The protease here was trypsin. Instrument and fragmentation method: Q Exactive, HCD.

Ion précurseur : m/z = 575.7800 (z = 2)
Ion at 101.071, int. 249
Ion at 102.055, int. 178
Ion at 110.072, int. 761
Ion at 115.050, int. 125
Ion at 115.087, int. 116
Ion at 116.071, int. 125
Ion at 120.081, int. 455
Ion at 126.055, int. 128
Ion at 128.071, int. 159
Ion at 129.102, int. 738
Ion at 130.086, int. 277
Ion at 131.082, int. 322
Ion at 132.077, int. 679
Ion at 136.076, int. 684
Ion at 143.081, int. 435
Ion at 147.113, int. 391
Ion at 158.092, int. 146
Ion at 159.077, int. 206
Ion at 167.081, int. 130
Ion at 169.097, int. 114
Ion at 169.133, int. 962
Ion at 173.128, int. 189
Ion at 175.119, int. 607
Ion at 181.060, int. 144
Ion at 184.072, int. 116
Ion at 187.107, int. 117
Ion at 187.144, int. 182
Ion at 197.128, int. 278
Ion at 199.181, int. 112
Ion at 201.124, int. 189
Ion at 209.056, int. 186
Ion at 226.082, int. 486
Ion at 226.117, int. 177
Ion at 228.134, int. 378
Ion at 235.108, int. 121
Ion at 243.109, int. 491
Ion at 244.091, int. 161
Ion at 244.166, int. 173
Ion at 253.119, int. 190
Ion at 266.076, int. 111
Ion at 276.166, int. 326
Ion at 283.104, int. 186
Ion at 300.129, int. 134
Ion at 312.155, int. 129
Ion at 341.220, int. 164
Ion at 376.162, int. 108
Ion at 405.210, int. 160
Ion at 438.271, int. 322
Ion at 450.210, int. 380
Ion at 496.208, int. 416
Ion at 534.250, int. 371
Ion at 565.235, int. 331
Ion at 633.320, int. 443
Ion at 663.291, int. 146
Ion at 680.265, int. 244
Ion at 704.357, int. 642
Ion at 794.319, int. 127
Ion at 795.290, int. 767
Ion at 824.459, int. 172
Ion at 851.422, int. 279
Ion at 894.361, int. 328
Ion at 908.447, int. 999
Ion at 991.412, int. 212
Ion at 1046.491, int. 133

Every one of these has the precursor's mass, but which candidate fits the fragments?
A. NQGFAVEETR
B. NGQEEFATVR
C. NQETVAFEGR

Selected: A, NQGFAVEETR. Tally of matched b and y ions: 10 for A, 3 for B and 3 for C.

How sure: confident, 99%
Peak identities: 175.119 is y1, 276.166 is y2, 405.210 is y3, 534.250 is y4, 633.320 is y5, 704.357 is y6, 851.422 is y7, 908.447 is y8, 243.109 is b2, 300.129 is b3, 158.092 is y1-NH3, 226.082 is b2-NH3, 283.104 is b3-NH3, 101.071 is Imm-Q, 102.055 is Imm-E, 120.081 is Imm-F